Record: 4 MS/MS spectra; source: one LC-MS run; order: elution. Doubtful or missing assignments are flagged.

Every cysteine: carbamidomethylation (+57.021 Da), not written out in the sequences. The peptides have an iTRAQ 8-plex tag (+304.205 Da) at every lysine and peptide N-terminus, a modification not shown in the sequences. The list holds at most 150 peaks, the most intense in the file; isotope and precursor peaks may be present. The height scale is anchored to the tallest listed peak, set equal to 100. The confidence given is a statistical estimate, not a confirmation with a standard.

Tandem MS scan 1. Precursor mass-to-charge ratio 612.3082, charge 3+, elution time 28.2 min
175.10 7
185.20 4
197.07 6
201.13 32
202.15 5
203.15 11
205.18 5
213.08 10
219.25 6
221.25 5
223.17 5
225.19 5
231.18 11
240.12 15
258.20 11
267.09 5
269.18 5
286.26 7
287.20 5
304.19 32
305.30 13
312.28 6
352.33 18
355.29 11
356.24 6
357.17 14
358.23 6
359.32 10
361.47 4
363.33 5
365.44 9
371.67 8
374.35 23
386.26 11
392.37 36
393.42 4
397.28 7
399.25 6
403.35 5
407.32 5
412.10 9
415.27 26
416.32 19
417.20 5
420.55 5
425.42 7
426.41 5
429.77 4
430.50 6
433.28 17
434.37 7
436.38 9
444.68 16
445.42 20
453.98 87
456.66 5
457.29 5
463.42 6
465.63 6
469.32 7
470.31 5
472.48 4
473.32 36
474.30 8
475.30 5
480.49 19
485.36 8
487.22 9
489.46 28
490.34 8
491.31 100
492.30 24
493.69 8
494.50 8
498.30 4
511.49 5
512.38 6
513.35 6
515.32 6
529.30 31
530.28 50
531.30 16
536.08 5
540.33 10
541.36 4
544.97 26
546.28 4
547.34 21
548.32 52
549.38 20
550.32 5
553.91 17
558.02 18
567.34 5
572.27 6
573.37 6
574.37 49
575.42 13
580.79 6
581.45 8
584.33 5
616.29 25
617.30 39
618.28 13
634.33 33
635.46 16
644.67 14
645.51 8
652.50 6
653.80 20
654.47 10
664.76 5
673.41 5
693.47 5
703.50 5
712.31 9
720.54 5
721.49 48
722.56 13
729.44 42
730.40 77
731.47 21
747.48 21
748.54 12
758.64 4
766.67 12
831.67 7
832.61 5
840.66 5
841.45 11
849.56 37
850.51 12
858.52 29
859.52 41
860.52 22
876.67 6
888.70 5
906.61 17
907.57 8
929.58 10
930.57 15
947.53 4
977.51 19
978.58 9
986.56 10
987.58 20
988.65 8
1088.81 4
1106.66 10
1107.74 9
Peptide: not identified

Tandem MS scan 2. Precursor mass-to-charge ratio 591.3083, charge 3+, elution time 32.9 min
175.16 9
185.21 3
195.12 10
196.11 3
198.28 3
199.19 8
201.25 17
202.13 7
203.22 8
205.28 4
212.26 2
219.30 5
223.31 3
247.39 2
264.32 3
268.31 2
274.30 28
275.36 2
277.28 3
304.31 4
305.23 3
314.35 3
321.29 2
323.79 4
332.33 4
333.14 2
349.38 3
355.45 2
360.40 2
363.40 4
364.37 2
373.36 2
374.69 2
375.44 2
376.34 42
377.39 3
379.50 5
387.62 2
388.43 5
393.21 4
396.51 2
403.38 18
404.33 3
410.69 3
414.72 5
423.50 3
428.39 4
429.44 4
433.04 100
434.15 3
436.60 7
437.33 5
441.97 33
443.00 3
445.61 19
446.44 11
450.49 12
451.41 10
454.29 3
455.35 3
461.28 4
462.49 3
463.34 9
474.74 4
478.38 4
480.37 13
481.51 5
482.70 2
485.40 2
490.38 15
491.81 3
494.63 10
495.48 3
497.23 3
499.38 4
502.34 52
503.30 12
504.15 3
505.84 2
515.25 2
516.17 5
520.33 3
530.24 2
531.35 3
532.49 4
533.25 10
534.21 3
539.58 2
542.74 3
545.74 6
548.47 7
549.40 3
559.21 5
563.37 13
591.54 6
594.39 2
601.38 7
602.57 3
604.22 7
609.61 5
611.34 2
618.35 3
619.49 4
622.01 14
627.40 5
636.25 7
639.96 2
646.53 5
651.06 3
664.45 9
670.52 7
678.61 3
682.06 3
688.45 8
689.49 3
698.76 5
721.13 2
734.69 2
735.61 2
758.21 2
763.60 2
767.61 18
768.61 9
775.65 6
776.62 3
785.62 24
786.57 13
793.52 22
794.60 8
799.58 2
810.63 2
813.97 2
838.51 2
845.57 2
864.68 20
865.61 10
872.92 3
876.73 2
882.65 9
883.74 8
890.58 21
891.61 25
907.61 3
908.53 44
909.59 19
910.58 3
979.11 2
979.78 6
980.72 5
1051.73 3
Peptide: ASNSED[-18.0106]PPSVVEVR
Confidence in the match: 60%
Alternatives: ASNSE[-18.0106]DPPSVVEVR 15%; ASNS[-18.0106]EDPPSVVEVR 10%
The site of the modification is ambiguous.
Annotation for the leading candidate: 433.04 y8-H2O^2+, 502.34 y4, 376.34 b1, 441.97 y8^2+, 274.30 y2, 785.62 y7, 793.52 b5, 890.58 b6, 403.38 y3, 490.38 y9^2+, 786.57 y7 iso1, 503.30 y4 iso1, 494.63 b7^2+, 882.65 y8, 463.34 b2, 175.16 y1, 664.45 b4, 794.60 b5 iso1, 404.33 y3 iso1, 377.39 b1 iso1

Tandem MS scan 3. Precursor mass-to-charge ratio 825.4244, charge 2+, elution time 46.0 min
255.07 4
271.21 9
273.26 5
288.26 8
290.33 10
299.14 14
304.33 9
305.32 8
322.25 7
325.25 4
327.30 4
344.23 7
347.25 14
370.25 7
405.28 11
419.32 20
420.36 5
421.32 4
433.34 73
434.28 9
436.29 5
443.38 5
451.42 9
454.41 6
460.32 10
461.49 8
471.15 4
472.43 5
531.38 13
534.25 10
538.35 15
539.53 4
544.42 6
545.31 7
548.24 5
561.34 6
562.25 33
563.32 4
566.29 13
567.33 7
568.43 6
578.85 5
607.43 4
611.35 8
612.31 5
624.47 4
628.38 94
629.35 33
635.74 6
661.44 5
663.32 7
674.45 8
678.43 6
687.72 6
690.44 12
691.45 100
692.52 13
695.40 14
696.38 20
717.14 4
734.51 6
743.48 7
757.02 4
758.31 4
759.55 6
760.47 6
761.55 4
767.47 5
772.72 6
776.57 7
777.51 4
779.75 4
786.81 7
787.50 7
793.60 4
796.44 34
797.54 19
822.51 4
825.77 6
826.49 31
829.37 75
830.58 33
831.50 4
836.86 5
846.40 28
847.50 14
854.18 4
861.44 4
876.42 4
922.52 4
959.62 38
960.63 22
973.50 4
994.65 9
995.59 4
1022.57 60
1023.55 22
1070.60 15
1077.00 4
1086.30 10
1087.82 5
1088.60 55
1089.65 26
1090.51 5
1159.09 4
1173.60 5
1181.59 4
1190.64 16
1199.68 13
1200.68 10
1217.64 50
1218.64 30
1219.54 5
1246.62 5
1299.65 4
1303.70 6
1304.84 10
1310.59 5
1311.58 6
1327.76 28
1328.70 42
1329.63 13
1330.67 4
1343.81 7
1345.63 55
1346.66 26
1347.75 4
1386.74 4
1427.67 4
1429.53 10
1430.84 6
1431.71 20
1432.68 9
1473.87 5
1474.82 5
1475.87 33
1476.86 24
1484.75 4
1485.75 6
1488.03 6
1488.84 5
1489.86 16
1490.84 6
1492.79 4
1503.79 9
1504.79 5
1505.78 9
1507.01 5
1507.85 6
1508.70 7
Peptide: QEEIW[+31.9898]PALGDR
Confidence in the match: 90%
Matched intensity: 48% | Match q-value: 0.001
Annotation: 691.45 b3, 628.38 y6, 433.34 b1, 1022.57 b5, 1088.60 y9, 1217.64 y10, 959.62 y8, 629.35 y6 iso1, 1475.87 b10, 562.25 b2, 1218.64 y10 iso1, 846.40 y7, 1089.65 y9 iso1, 1476.86 b10 iso1, 960.63 y8 iso1, 1023.55 b5 iso1, 1190.64 b7, 1070.60 y9-H2O, 847.50 y7 iso1, 347.25 y3, 692.52 b3 iso1, 531.38 y5, 1199.68 y10-H2O, 405.28 a1, 290.33 y2, 534.25 a2, 460.32 y4, 1200.68 y10-H2O iso1, 434.28 b1 iso1, 674.45 b3-NH3, 611.35 y6-NH3, 1343.81 b9-NH3, 545.31 b2-NH3, 787.50 b4-NH3, 776.57 a4, 544.42 b2-H2O, 1303.70 b8, 1173.60 b7-NH3, 563.32 b2 iso1

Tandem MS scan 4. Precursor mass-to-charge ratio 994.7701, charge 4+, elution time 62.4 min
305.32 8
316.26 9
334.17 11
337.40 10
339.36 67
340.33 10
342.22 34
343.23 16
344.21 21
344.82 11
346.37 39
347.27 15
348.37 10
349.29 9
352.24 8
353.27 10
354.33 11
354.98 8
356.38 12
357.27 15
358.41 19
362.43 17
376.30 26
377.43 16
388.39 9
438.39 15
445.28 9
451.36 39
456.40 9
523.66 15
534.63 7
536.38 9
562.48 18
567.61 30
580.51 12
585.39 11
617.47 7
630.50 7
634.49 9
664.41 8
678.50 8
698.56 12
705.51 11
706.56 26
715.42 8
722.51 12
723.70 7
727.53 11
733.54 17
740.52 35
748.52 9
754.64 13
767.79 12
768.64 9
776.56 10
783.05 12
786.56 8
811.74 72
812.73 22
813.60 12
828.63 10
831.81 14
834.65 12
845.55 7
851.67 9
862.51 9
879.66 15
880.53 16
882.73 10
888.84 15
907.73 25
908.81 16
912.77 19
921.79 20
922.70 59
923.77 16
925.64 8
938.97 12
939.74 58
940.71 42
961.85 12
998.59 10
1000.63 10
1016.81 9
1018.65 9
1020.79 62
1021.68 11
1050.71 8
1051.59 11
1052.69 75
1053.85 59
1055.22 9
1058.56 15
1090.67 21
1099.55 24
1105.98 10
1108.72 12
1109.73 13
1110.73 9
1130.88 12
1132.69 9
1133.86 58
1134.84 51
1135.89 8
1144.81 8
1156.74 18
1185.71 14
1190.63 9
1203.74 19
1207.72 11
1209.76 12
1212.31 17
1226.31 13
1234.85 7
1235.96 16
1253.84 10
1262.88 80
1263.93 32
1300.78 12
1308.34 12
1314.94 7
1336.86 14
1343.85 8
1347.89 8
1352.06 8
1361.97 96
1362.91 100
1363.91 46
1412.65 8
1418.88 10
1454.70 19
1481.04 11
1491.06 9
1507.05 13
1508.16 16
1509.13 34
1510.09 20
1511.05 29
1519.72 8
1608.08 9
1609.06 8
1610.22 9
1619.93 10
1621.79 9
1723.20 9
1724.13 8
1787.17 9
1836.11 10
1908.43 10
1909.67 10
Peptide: TGTAASNLIEVFVDGQSVMVEP[+15.9949]GTTVLQACEK
Confidence in the match: 60%
Alternatives: TGTAASNLIEVFVDGQSVM[+15.9949]VEPGTTVLQACEK 40%
The site of the modification is ambiguous.
Annotation for the leading candidate: 1362.91 b24^2+, 1361.97 b11, 1262.88 b10, 1052.69 y6, 811.74 y4, 1020.79 b8, 1053.85 y6 iso1, 922.70 y5-NH3, 1133.86 b9, 939.74 y5, 1134.84 b9 iso1, 940.71 y5 iso1, 451.36 y1, 740.52 y3, 1509.13 b12, 1263.93 b10 iso1, 706.56 b5, 907.73 b7, 1099.55 y17^2+, 812.73 y4 iso1, 1510.09 b12 iso1, 908.81 b7 iso1, 923.77 y5-NH3 iso1, 1336.86 y9-NH3, 580.51 y2, 1308.34 y21^2+, 1021.68 b8 iso1, 1723.20 b14, 1608.08 b13, 1491.06 b12-H2O, 1343.85 b11-H2O, 1724.13 b14 iso1, 1519.72 b27^2+, 1609.06 b13 iso1, 617.47 b4-H2O

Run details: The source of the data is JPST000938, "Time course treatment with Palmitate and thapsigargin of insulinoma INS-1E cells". Species of origin: Rattus rattus. Conditions of this sample: material: INS-1E insulinoma cells; strain: INS-1E. Peptides were generated by digestion with trypsin. Fragmentation was carried out by CID, with LTQ Orbitrap Velos as the instrument. The fragment scans are low resolution (about ±0.5 m/z).